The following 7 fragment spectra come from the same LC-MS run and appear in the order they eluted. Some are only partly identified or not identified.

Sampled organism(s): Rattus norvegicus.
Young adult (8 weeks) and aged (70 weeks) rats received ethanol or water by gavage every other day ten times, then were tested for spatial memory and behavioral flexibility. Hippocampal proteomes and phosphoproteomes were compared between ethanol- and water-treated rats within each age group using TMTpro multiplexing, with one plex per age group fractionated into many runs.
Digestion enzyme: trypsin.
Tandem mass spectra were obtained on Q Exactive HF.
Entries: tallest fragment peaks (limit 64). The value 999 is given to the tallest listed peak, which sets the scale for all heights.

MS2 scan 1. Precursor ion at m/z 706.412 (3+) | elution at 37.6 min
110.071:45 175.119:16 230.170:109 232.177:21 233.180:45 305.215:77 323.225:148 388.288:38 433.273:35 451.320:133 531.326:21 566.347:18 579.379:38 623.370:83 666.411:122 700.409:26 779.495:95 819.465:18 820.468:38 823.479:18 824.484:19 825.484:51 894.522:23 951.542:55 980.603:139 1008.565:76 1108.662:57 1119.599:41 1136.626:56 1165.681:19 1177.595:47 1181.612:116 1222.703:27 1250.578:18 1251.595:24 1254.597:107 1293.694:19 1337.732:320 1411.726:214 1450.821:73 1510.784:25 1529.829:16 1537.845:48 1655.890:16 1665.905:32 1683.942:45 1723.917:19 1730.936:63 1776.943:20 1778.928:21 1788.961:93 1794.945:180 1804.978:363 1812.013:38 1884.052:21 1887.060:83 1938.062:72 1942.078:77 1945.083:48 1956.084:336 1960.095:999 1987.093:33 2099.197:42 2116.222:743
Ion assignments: 305.215: whole tag, 433.273: b1, 451.320: y1, 579.379: y2, 666.411: y3, 700.409: prec-17(3+), 779.495: y4, 894.522: y5, 951.542: y6, 980.603: b3, 1008.565: y7, 1108.662: b4, 1119.599: y8-17, 1136.626: y8, 1165.681: b5, 1222.703: b6, 1337.732: b7, 1450.821: b8, 1537.845: b9, 1665.905: b10, 1683.942: y10, 2116.222: prec
Best match: (+304.21)-QK(+304.21)DQGGDISQK(+304.21) selected as M+1 0.99

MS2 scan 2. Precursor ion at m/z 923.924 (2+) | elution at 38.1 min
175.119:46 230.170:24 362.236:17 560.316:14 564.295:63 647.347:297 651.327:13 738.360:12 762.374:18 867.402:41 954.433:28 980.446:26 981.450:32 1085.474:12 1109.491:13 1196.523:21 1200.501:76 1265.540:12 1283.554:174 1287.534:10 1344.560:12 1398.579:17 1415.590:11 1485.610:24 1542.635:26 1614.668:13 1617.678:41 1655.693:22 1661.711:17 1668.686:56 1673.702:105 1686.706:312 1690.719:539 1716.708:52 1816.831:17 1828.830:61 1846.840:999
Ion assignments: 175.119: y1, 362.236: b1, 560.316: y6, 564.295: b3, 647.347: y7, 651.327: b4, 738.360: b5, 762.374: y8, 867.402: b6, 954.433: b7, 980.446: y10, 981.450: y10 M+1, 1085.474: b8, 1109.491: y11, 1196.523: y12, 1200.501: b9, 1265.540: y13-18, 1283.554: y13, 1287.534: b10, 1344.560: b11, 1398.579: y14, 1415.590: b12, 1485.610: y15, 1846.840: prec
Best match: (+304.21)-GSDSSESMDSGAGSIR 0.99

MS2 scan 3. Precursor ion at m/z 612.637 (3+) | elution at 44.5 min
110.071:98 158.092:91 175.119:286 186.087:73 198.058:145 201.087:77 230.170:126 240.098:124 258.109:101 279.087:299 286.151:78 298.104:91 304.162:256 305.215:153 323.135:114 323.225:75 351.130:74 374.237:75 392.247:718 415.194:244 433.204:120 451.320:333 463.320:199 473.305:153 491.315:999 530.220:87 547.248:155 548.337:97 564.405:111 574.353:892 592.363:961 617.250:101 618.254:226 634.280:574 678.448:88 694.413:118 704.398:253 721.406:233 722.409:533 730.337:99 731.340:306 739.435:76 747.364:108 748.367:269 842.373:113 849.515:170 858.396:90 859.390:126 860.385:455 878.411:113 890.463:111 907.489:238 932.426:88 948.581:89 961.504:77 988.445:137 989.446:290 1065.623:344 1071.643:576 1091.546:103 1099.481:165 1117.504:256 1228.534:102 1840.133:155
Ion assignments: no assignments
Best match: unassigned

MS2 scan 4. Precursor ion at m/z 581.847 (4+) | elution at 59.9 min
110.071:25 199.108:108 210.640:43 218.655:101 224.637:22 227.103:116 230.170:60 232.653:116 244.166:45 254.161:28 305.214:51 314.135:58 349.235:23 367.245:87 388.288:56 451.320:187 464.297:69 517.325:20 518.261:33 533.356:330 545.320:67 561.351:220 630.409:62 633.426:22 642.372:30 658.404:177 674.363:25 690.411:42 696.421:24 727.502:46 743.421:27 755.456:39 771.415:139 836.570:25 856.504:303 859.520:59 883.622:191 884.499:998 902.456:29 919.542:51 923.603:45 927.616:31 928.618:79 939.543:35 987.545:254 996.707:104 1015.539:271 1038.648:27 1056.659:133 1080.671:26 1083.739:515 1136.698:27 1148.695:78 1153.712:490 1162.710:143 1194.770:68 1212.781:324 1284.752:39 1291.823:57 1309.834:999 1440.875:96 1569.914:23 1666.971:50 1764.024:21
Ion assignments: 199.108: int. PE-28, 227.103: int. PE, 232.653: b4(2+), 254.161: int. PR, 305.214: whole tag, 314.135: int. PES, 349.235: b3-18, 367.245: b3, 451.320: y1, 464.297: b4, 518.261: int. PPPPE, 533.356: a5, 545.320: int. PRPPP, 561.351: b5, 630.409: a6, 633.426: int. SLK(+304.21), 642.372: int. PRPPPP, 658.404: b6, 755.456: b7, 856.504: a8, 859.520: int. PESLK(+304.21), 883.622: y2, 884.499: b8, 987.545: a9, 996.707: y3, 1015.539: b9, 1083.739: y4, 1194.770: y5-18, 1212.781: y5, 1291.823: y6-18, 1309.834: y6, 1440.875: y7, 1569.914: y8, 1666.971: y9, 1764.024: y10
Best match: LPRPPPPEMPESLK(+304.21)K(+304.21) 0.99

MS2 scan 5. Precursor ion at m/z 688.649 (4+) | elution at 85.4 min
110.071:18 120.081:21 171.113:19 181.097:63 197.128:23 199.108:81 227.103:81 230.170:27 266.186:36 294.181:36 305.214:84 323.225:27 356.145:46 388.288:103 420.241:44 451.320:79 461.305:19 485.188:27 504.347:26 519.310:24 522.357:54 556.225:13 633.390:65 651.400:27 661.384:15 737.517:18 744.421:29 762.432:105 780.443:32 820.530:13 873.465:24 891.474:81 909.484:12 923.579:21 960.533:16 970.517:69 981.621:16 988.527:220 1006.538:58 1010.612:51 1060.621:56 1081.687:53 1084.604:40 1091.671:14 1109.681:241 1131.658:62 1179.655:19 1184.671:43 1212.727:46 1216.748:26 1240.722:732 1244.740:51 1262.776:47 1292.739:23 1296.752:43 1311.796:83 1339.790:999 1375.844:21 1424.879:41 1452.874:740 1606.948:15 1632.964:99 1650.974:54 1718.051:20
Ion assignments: no assignments
Best match: no confident match

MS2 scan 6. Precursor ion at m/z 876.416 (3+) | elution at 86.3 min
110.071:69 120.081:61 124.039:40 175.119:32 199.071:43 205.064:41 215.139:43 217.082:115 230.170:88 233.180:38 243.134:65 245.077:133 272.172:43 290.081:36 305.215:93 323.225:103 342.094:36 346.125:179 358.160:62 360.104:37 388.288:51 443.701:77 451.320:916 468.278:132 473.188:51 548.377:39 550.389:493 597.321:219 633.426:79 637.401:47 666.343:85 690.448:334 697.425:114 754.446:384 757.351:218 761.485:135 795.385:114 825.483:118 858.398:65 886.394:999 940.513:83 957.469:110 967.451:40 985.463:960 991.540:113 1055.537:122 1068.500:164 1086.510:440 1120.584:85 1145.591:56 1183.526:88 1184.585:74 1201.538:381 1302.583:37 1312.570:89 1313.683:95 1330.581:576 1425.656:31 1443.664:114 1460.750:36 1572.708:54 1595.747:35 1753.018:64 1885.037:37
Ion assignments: 199.071: int. TN(+0.98)-18, 205.064: int. GM(+15.99), 215.139: int. EL-28, 217.082: int. TN(+0.98), 243.134: int. EL, 245.077: int. N(+0.98)E, 290.081: int. EC(+57.02), 305.215: whole tag, 342.094: int. EDD-18, 346.125: int. TN(+0.98)E, 358.160: int. N(+0.98)EL, 360.104: int. EDD, 451.320: y1, 468.278: b1, 473.188: int. LEDD, 550.389: y2, 597.321: b2, 633.426: y3-64, 690.448: y4-64, 697.425: y3, 754.446: y4, 757.351: b3, 761.485: y5-64, 825.483: y5, 858.398: a4, 886.394: b4, 940.513: y6, 957.469: a5, 967.451: b5-18, 985.463: b5, 991.540: y7-64, 1055.537: y7, 1068.500: b6-18, 1086.510: b6, 1120.584: y8-64, 1183.526: b7-18, 1184.585: y8, 1201.538: b7, 1302.583: a8, 1312.570: b8-18, 1330.581: b8, 1425.656: b9-18, 1443.664: b9, 1572.708: b10
Best match: (+304.21)-YEC(+57.02)EVTN(+0.98)ELEDDAGM(+15.99)VK(+304.21) 0.99

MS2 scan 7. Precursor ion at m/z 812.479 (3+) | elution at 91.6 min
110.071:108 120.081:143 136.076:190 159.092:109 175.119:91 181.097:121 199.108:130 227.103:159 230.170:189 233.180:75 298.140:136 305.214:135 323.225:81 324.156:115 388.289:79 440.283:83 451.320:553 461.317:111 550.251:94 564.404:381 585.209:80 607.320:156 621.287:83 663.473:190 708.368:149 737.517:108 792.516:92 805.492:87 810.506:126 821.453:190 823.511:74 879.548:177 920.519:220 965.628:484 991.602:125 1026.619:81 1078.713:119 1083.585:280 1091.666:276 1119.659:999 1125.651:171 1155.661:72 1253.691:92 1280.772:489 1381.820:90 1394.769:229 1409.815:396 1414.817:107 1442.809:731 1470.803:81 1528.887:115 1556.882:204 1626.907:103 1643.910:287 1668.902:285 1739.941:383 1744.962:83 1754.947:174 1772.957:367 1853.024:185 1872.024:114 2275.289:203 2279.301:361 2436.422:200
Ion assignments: 120.081: Imm-F, 305.214: whole tag, 451.320: y1, 564.404: y2, 663.473: y3, 737.517: b1, 792.516: y4, 879.548: y5, 965.628: b3, 1026.619: y6, 1078.713: b4, 1155.661: y7, 1280.772: b6, 1381.820: a7, 1409.815: b7, 1470.803: y10, 1528.887: a8, 1556.882: b8, 1643.910: b9, 1744.962: a10, 1754.947: b10-18, 1772.957: b10, 1872.024: b11
Best match: (+304.21)-K(+304.21)LDISDEFSEVIK(+304.21) 0.99